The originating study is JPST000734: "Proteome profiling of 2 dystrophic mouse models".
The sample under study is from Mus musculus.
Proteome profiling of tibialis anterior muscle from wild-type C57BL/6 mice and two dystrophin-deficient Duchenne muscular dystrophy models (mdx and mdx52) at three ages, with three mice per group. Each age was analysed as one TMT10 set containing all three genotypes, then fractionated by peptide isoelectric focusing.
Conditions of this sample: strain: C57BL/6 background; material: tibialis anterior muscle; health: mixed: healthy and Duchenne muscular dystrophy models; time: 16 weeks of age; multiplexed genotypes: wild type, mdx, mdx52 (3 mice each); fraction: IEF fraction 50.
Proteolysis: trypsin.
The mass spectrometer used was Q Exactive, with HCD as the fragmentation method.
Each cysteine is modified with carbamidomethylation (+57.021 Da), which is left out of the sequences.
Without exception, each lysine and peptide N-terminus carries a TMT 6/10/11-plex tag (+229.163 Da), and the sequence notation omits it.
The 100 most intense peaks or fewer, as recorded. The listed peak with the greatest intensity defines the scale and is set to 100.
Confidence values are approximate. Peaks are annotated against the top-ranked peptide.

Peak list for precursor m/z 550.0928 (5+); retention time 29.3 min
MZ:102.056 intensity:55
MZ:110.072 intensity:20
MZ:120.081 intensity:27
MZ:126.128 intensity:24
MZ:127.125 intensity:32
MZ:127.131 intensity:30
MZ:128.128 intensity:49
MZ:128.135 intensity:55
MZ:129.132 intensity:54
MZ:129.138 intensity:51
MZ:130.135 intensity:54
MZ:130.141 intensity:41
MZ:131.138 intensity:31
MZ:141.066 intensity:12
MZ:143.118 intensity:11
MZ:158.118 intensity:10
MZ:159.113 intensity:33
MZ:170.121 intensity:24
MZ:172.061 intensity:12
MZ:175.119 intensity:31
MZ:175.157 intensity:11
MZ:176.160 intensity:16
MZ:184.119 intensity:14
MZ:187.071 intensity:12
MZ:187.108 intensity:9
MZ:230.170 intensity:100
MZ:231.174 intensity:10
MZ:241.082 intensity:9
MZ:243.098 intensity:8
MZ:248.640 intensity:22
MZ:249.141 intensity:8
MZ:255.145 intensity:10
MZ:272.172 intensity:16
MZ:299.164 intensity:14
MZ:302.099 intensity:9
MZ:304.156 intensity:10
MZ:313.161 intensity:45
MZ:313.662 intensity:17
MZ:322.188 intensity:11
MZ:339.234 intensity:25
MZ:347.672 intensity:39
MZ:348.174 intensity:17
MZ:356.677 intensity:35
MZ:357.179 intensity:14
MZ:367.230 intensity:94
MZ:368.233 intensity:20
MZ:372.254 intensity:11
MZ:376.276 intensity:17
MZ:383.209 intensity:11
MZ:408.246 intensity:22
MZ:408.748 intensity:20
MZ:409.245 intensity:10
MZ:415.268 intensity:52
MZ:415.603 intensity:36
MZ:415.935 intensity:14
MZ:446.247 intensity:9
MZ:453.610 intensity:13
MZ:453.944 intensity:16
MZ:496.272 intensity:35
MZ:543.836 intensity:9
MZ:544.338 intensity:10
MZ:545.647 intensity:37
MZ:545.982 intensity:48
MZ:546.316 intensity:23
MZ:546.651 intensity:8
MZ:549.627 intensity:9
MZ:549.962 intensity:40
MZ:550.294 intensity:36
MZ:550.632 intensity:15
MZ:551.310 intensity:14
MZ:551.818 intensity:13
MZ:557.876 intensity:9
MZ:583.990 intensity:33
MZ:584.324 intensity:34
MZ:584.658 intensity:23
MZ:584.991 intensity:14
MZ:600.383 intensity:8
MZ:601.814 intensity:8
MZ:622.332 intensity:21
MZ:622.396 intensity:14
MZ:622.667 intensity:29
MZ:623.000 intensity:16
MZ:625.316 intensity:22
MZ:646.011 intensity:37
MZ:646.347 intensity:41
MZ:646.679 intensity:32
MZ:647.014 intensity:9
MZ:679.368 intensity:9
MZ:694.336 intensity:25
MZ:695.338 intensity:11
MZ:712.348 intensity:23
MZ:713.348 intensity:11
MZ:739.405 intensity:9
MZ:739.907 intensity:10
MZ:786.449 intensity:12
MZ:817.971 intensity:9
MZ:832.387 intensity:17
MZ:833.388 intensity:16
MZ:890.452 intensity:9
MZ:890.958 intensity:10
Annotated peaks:
  102.056 imm E
  110.072 imm H
  120.081 imm F
  126.128 reporter
  127.125 reporter
  127.131 reporter
  128.128 reporter
  128.135 reporter
  129.132 reporter
  129.138 reporter
  130.135 reporter
  130.141 reporter
  131.138 reporter
  159.113 internal SV-CO
  175.119 y1
  184.119 b1 2+
  187.071 internal AD
  187.108 internal SV
  230.170 intact tag
  231.174 intact tag isotope
  248.640 b2 2+
  249.141 b2 2+ isotope
  255.145 y2-NH3
  272.172 y2
  302.099 internal ADD
  304.156 b3-H2O 2+
  313.161 b3 2+
  313.662 b3 2+ isotope
  339.234 a1
  347.672 b4-H2O 2+
  348.174 b4-H2O 2+ isotope
  356.677 b4 2+
  357.179 b4 2+ isotope
  367.230 b1
  368.233 b1 isotope
  372.254 y5 3+
  415.268 y6 3+
  415.603 y6 3+ isotope
  415.935 y6 3+ 2nd isotope
  453.610 y7 3+
  453.944 y7 3+ isotope
  496.272 b2
  545.647 y9 3+
  545.982 y9 3+ isotope
  546.316 y9 3+ 2nd isotope
  546.651 y9 3+ 3rd isotope
  557.876 y5 2+
  583.990 y10 3+
  584.324 y10 3+ isotope
  584.658 y10 3+ 2nd isotope
  584.991 y10 3+ 3rd isotope
  622.332 y11 3+
  622.396 y6 2+
  622.667 y11 3+ isotope
  623.000 y11 3+ 2nd isotope
  625.316 b3
  646.011 y12 3+
  646.347 y12 3+ isotope
  646.679 y12 3+ 2nd isotope
  647.014 y12 3+ 3rd isotope
  694.336 b4-H2O
  695.338 b4-H2O isotope
  712.348 b4
  713.348 b4 isotope
  817.971 y9 2+
Likeliest peptide: HEESVADDFEDEKQKPR (confident)
Mods: only the fixed ones; Formula: C110[13C]12H191N28[15N]3O40; Calculated monoisotopic mass: 2745.4178 Da; Bonds covered: 13 of 16; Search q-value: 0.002; Protein: DNA repair protein complementing XP-C cells homolog (Xpc, P51612); Residues whose order the peaks leave open: F9-E10, K13-K15